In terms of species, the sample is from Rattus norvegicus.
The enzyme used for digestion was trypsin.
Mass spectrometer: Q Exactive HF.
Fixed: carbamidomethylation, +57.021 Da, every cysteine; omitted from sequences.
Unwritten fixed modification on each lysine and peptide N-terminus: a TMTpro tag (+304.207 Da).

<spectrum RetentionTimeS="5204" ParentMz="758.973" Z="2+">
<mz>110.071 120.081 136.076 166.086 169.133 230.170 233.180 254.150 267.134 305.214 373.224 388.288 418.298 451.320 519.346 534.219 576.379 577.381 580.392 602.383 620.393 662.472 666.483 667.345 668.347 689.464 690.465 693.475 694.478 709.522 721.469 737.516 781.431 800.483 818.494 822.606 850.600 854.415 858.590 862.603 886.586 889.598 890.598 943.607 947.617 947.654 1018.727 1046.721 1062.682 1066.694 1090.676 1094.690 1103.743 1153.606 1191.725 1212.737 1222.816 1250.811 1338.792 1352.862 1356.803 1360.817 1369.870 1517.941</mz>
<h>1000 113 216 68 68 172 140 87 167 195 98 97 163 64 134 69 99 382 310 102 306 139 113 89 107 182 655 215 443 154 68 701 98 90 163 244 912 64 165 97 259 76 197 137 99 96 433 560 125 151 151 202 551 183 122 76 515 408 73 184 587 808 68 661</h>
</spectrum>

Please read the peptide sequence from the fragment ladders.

The uncharged mass of the precursor at m/z 758.973 (2+) is 1515.931 Da.

The y series is read from the C-terminus and starts from water plus a proton (19.018):
y1 166.086: +147.068 = F
y2 267.134: +101.048 = T
y 667.345: +400.211 = residues left unassigned
What remains between the final y ion and the whole peptide (MH+)? 849.59 = possibly K(+304.21) + L/I, after taking off the terminal +304.21

b ladder, read from the N-terminal end, beginning with a proton (1.007):
b1 737.516: +736.509 = K(+304.21) with the terminal +304.21
b2 850.600: +113.084 = L/I
b3 947.654: +97.054 = P
b4 1046.721: +99.067 = V
b5 1103.743: +57.022 = G
b6 1250.811: +147.068 = F
Remainder from the last b ion to MH+ minus water: 248.12 = possibly F + T

The peptide matched here is KLPVGFTF; its mass is calculated as 1515.931 Da. The mass differences alone cannot distinguish L from I.

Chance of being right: 99%
Marked peaks: imm. F 120.081, y1 166.086, int PVG 254.150, y2 267.134, cleaved tag 305.214, y6 667.345, a1 709.522, b1 737.516, a2 822.606, b2 850.600, b3 947.654, a4 1018.727, b4 1046.721, b5 1103.743, a6 1222.816, b6 1250.811